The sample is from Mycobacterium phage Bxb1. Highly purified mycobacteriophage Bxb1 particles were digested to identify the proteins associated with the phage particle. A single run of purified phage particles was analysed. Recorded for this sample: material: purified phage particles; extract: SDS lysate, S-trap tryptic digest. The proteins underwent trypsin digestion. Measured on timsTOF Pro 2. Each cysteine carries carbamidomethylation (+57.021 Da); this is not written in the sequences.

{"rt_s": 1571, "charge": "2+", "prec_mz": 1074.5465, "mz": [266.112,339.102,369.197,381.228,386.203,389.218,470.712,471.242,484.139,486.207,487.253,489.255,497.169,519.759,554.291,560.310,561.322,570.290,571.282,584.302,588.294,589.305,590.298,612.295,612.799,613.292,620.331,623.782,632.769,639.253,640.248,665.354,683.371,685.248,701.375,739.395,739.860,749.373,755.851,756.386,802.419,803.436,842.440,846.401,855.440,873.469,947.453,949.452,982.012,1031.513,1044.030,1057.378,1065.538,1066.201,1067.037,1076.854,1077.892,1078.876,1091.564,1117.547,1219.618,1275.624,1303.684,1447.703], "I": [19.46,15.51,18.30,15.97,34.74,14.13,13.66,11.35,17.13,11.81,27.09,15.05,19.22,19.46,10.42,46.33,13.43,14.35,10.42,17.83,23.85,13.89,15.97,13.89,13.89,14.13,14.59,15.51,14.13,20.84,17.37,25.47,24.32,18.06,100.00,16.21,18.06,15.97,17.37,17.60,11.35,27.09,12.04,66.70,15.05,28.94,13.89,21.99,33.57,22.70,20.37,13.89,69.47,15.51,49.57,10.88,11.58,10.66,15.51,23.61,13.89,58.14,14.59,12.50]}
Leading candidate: ADKATTITAGTGLTGGGDLSANR - high
Modified residues: none
Elemental formula: C87H150N28O35
Intensity explained: 44%
From protein: Minor tail protein gp31 C-terminal domain-containing protein (4, Q9B0B7)
Residues whose order the peaks leave open: A1-A4, G10-T11, G12-L13, G15-D18, L19-R23
Fragment matches: 560.310 y5 | 846.401 y9 | 947.453 y10 | 1117.547 y12 | 1275.624 y14 | 1447.703 y16 | 386.203 b4 | 487.253 b5 | 588.294 b6 | 701.375 b7 | 802.419 b8 | 873.469 b9 | 1031.513 b11 | 570.290 b6-H2O | 571.282 b6-NH3 | 683.371 b7-H2O | 855.440 b9-H2O | 842.440 b19-H2O++ | 1065.538 precursor-H2O++